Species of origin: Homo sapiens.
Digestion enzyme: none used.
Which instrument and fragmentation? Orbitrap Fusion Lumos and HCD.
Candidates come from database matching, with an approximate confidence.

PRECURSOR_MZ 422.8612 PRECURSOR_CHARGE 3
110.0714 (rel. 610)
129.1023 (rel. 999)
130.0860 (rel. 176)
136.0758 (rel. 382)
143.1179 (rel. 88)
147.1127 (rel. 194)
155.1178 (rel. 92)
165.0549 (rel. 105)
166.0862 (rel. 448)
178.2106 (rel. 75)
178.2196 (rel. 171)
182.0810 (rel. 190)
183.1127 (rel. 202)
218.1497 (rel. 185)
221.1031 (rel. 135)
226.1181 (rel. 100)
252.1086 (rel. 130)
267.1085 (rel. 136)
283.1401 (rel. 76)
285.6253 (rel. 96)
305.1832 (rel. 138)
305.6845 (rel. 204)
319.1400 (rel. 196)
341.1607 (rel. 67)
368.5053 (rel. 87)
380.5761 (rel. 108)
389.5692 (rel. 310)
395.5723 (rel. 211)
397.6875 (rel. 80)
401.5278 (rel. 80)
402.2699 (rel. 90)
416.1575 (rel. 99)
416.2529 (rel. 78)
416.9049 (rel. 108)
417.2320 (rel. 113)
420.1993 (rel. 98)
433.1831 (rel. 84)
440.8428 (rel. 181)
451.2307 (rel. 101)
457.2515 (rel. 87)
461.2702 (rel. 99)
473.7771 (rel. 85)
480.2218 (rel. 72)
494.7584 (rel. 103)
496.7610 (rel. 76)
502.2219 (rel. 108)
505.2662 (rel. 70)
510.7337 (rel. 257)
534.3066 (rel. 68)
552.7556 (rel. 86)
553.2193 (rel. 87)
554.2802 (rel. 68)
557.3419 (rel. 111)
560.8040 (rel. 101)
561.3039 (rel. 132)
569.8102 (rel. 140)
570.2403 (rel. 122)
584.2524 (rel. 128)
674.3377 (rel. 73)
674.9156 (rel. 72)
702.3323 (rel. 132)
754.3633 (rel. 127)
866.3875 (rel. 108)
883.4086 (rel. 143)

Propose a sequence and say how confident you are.
VM[Oxidation]HEALHNHY - 99%

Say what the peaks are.
110.0714 → immonium H
136.0758 → immonium Y
182.0810 → y1
183.1127 → b2-CH4SO
285.6253 → y4++
319.1400 → y2
401.5278 → prec-CH4SO+++
416.1575 → y3-NH3
433.1831 → y3
451.2307 → internal HEAL
502.2219 → y8-NH3++
510.7337 → y8++
553.2193 → y4-NH3
570.2403 → y4
584.2524 → b5
754.3633 → y6
866.3875 → y7-NH3
883.4086 → y7

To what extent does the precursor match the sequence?
Calculated m/z 422.8610 implies an error of +0.5 ppm.

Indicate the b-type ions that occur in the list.
b5.

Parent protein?
Immunoglobulin gamma-1 heavy chain (P0DOX5), residues 429 to 438 (not unique: other genes encoding it, 3).

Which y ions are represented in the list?
y1, y2, y3, y4, y6, y7 and y8.